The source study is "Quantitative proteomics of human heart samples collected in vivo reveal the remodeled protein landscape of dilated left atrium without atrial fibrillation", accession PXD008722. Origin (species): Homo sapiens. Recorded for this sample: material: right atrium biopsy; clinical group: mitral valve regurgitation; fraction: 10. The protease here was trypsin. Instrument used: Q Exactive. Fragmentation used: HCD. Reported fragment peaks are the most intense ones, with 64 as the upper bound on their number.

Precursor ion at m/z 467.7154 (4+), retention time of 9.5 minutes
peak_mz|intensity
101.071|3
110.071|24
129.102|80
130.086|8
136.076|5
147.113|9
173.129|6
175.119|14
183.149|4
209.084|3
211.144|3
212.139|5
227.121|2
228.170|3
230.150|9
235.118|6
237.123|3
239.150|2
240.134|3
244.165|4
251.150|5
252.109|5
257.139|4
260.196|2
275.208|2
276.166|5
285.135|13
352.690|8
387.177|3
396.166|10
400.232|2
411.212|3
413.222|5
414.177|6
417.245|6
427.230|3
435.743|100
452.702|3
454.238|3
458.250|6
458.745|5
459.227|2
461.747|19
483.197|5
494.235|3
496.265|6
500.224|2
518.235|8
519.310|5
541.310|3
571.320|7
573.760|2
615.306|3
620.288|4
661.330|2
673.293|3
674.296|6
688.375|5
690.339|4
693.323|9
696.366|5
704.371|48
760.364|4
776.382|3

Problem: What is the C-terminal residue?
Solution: Lysine, written K.

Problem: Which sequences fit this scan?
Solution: HFESQSDDPHFHEKK
P(correct): 0.99

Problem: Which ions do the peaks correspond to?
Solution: 101.071 = imm Q, 110.071 = imm H, 129.102 = y1-H2O, 130.086 = y1-NH3, 147.113 = y1, 257.139 = a2, 275.208 = y2, 285.135 = b2, 396.166 = b3-H2O, 413.222 = y6++, 414.177 = b3, 461.747 = y7++, 483.197 = b4-H2O, 541.310 = y4, 620.288 = y10++, 688.375 = y5, 776.382 = internal-PHFHEK

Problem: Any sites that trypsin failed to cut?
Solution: After K14; 1 in total.